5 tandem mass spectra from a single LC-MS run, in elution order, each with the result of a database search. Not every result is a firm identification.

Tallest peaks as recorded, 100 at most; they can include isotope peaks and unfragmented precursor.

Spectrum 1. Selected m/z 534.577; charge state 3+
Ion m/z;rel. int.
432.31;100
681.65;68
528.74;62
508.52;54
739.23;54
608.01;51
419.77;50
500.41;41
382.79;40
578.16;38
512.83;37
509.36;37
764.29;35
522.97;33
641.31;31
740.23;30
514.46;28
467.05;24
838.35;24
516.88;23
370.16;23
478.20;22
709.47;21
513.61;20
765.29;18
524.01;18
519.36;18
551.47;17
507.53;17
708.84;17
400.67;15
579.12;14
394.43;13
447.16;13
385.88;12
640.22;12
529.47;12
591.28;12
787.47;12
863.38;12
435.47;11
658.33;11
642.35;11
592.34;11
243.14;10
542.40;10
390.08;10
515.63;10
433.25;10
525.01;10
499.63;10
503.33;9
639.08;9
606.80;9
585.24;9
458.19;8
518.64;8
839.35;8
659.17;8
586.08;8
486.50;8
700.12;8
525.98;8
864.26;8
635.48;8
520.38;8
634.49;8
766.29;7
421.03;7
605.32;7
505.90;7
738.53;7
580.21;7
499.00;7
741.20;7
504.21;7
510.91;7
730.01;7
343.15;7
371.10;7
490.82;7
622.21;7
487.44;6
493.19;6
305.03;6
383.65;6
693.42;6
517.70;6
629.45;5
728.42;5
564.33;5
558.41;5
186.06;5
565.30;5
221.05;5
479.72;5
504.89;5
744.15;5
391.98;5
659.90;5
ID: (cam)-HGTDDGVVWMNWK
Chance of being right: 55%
Alternative assignments: H(cam)GTDDGVVWMNWK, 10%; something else, 35%
Marked peaks, assuming the first: y3 = 447.16, y5 = 764.29, y5 2+ = 382.79, y6 = 863.38, y6 2+ = 432.31, b6 = 640.22, b7 = 739.23, b7 2+ = 370.16, b8 = 838.35, b8 2+ = 419.77, b9 2+ = 512.83, b12 2+ = 728.42, y4 or b10 2+ = 578.16, p-H2O 3+ = 528.74, b7 isotope = 740.23, y5 isotope = 765.29, b8 isotope = 839.35, y6 isotope = 864.26

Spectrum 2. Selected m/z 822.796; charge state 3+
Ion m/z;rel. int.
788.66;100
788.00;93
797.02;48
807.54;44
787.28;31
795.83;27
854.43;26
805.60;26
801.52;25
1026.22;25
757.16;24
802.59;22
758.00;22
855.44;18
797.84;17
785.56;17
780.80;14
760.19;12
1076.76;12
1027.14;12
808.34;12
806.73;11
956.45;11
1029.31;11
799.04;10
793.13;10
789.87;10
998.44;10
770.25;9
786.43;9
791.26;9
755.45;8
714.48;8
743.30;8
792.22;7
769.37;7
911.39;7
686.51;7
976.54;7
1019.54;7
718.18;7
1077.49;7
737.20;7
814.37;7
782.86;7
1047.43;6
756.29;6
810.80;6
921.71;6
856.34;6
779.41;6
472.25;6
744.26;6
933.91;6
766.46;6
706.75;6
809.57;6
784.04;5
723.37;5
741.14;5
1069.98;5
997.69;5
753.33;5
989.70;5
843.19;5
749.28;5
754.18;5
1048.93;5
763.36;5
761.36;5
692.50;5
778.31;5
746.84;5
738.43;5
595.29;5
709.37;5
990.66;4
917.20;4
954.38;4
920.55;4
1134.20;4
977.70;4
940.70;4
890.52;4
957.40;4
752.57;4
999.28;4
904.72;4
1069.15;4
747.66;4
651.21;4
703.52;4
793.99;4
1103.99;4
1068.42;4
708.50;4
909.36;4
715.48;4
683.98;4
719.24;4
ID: (cam)-SGLTPLHLVSQEGHVPVADVLIK
Chance of being right: 55%
Alternative assignments: something else, 45%
Marked peaks: y8 = 854.43, y15 2+ = 795.83, y19 2+ = 1026.22, y20 2+ = 1076.76, b7 = 763.36, b19 2+ = 998.44

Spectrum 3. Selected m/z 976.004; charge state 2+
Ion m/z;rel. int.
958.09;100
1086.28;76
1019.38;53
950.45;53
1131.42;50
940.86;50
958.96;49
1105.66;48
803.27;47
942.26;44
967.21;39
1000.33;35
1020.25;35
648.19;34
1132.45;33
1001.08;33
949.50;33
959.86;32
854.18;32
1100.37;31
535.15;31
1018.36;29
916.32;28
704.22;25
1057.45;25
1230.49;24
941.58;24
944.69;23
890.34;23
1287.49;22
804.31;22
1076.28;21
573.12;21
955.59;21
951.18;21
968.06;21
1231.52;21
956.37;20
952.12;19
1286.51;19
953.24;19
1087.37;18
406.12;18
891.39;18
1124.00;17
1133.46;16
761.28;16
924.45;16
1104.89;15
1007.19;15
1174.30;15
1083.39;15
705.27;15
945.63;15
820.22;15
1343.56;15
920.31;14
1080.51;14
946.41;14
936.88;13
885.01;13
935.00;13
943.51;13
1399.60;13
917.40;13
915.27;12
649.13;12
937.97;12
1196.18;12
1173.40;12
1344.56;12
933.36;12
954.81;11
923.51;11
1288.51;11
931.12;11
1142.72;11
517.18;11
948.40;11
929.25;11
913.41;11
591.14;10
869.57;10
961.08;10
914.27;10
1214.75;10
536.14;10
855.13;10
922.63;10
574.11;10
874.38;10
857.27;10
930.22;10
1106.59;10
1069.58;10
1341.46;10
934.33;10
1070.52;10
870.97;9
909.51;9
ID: (cam)-QSTSFLVLQEILESDGK
Chance of being right: 65%
Alternative assignments: something else, 35%
Marked peaks: y4 = 406.12, y5 = 535.15, y6 = 648.19, y7 = 761.28, y8 = 890.34, y9 = 1018.36, y10 = 1131.42, y11 = 1230.49, y12 = 1343.56, b7 = 820.22, b8 = 933.36, b5-NH3 = 591.14, b6-NH3 = 704.22, b7-NH3 = 803.27, b8-NH3 = 916.32, b10-NH3 = 1173.40, b11-NH3 = 1286.51, b12-NH3 = 1399.60, p-H2O 2+ = 967.21, y5 isotope = 536.14, y6 isotope = 649.13, b6-NH3 isotope = 705.27, b7-NH3 isotope = 804.31, b8-NH3 isotope = 917.40, y10 isotope = 1132.45, y11 isotope = 1231.52, y12 isotope = 1344.56

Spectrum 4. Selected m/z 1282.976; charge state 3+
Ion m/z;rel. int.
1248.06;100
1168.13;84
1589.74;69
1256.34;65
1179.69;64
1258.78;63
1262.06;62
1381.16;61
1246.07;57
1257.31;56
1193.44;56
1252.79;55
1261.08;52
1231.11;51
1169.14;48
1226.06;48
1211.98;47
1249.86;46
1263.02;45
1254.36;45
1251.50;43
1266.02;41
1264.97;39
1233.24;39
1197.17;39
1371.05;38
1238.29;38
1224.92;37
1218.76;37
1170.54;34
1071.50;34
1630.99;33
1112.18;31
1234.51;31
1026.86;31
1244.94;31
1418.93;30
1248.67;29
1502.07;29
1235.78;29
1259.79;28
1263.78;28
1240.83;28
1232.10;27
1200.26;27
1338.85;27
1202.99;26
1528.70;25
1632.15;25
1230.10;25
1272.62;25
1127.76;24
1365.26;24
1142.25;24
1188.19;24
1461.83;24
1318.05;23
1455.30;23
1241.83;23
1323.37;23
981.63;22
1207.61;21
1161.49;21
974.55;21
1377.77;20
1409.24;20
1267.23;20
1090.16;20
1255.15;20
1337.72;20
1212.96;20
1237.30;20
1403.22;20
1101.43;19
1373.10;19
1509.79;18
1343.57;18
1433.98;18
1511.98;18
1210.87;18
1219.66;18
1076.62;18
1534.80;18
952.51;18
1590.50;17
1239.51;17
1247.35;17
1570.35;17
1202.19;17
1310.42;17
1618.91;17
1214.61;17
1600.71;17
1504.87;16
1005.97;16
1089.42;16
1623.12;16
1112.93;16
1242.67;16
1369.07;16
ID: none found

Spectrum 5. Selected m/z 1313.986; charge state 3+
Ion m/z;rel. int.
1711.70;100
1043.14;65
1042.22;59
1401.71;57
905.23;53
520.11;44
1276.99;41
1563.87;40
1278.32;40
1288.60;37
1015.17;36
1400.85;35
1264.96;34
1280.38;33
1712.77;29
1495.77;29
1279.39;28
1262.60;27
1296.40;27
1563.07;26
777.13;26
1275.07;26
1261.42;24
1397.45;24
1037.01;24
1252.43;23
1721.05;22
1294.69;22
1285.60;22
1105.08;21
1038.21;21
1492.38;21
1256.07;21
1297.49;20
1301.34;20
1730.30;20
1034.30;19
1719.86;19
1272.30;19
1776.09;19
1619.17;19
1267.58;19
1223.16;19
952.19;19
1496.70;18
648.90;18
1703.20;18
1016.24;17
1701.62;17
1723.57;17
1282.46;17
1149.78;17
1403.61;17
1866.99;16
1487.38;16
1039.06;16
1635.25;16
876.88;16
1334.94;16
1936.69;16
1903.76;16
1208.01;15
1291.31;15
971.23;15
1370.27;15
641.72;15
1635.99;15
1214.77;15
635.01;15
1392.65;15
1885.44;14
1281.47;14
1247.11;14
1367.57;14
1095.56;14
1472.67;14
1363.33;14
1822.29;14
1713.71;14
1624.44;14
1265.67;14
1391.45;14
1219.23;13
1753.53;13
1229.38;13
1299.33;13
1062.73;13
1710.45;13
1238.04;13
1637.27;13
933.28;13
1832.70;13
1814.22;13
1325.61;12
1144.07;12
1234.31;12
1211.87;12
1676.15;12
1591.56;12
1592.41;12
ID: (cam)-IQLLEEELDRAQEQLATALQNLEEAEKAADESER
Chance of being right: 60%
Alternative assignments: something else, 40%
Marked peaks: y4 = 520.11, y5 = 635.01, y7 = 777.13, y8 = 905.23, y9 = 1034.30, y11 = 1234.31, y12 = 1363.33, y22 2+ = 1223.16, y25 2+ = 1400.85, y33 2+ = 1885.44, b10 2+ = 648.90, b11 = 1367.57, b14 2+ = 876.88, b15 2+ = 933.28, y15-NH3 or b30-H2O 2+ = 1701.62

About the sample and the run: Protein cleavage by trypsin. For these spectra the fragmentation method was CID. The fragment scans are low resolution (about ±0.5 m/z).